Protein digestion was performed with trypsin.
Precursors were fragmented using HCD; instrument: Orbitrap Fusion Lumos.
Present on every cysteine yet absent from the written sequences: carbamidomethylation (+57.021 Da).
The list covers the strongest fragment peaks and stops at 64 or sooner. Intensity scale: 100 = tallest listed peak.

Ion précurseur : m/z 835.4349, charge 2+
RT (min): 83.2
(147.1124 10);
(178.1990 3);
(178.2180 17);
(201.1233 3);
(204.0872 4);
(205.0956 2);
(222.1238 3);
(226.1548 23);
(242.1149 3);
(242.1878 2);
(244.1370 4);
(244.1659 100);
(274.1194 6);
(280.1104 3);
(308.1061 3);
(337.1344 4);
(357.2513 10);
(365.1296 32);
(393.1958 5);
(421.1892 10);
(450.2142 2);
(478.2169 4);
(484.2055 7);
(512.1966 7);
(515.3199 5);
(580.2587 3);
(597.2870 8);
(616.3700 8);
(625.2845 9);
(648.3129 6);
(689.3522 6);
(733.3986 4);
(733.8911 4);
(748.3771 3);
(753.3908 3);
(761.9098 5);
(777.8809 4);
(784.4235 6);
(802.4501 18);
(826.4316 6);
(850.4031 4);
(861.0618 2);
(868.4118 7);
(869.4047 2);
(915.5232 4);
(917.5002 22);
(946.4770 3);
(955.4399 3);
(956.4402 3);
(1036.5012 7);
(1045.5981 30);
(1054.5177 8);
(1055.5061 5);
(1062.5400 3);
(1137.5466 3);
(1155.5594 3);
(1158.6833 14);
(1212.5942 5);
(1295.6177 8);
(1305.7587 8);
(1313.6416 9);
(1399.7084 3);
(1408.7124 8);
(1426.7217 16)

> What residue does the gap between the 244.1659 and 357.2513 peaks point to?
They sit 113.0854 apart, and that matches leucine or isoleucine (L/I) (residue mass 113.0841).

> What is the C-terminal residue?
K, lysine.

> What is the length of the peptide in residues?
A total of 15 residues.

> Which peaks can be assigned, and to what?
147.1124 [y1], 201.1233 [int(VT)], 205.0956 [b2], 226.1548 [y2-H2O], 242.1878 [int(LK)], 244.1659 [y2], 308.1061 [int(CF)], 337.1344 [a3], 357.2513 [y3], 365.1296 [b3], 478.2169 [b8^2], 484.2055 [a4], 512.1966 [b4], 515.3199 [y5], 597.2870 [a5], 616.3700 [y6], 625.2845 [b5], 648.3129 [b12-H2O^2], 733.3986 [y13^2], 753.3908 [b14-H2O^2], 761.9098 [y14^2], 826.4316 [parent-H2O^2], 850.4031 [b7-H2O], 868.4118 [b7], 917.5002 [y9], 955.4399 [b8], 956.4402 [b8 isotope], 1036.5012 [b9-H2O], 1045.5981 [y10], 1054.5177 [b9], 1137.5466 [b10-H2O], 1155.5594 [b10], 1158.6833 [y11], 1212.5942 [b11], 1295.6177 [b12-H2O], 1305.7587 [y12], 1313.6416 [b12], 1408.7124 [b13-H2O], 1426.7217 [b13]

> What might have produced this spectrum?
FGCFLKDSVTGTLPK
Confidence: 99%

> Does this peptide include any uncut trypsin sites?
n = 1; after K6.

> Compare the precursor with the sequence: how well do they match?
Error in ppm: +0.4 (calculated m/z 835.4345).